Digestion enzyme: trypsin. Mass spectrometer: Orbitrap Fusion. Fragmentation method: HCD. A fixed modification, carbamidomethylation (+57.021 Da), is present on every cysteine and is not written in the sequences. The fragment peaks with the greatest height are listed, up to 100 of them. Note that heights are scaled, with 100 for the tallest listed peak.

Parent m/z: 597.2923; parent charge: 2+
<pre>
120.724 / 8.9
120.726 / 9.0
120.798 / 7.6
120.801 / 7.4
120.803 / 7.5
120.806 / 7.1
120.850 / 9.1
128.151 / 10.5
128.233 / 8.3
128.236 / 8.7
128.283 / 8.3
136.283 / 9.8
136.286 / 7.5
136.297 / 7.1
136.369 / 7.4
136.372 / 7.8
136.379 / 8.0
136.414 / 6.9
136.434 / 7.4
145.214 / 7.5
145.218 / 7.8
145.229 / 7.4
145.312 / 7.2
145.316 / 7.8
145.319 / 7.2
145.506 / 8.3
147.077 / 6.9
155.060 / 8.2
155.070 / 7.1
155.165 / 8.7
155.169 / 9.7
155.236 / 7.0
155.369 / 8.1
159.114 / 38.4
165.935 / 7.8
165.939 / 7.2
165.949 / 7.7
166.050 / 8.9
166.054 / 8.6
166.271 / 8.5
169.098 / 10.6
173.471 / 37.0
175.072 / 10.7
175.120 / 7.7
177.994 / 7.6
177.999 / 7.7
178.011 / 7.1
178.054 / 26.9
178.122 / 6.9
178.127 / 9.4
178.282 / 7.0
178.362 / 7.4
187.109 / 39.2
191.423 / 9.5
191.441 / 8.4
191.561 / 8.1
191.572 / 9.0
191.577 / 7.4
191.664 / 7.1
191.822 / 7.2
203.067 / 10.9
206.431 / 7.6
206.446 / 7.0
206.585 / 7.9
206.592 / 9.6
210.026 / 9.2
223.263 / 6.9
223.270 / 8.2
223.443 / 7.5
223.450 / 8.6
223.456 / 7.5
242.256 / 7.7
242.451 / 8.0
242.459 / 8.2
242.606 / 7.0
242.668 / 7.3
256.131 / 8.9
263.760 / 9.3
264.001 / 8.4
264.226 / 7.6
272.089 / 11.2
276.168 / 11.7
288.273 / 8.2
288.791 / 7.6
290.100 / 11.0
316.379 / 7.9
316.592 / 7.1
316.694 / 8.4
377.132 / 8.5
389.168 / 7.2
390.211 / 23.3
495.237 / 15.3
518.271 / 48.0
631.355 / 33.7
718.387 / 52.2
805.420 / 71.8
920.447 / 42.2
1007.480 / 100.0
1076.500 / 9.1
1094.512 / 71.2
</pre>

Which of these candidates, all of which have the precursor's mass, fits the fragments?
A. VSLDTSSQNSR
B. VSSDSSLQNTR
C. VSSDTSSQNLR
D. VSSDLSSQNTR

Select B (VSSDSSLQNTR). Per candidate, the matched b and y ions number 4 for A, 12 for B, 7 for C and 10 for D.

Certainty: almost certain
Matched peaks: 1007.480 (y9); 805.420 (y7); 1094.512 (y10); 718.387 (y6); 518.271 (y4); 920.447 (y8); 187.109 (b2); 159.114 (a2); 631.355 (y5); 390.211 (y3); 495.237 (y9-H2O^2); 276.168 (y2); 272.089 (int(SSD-H2O)); 290.100 (int(SSD)); 203.067 (int(SD)); 175.072 (int(SS)); 169.098 (b2-H2O); 1076.500 (y10-H2O); 256.131 (b3-H2O); 377.132 (int(SSDS)); 175.120 (y1); 389.168 (b4); 147.077 (int(SS-CO))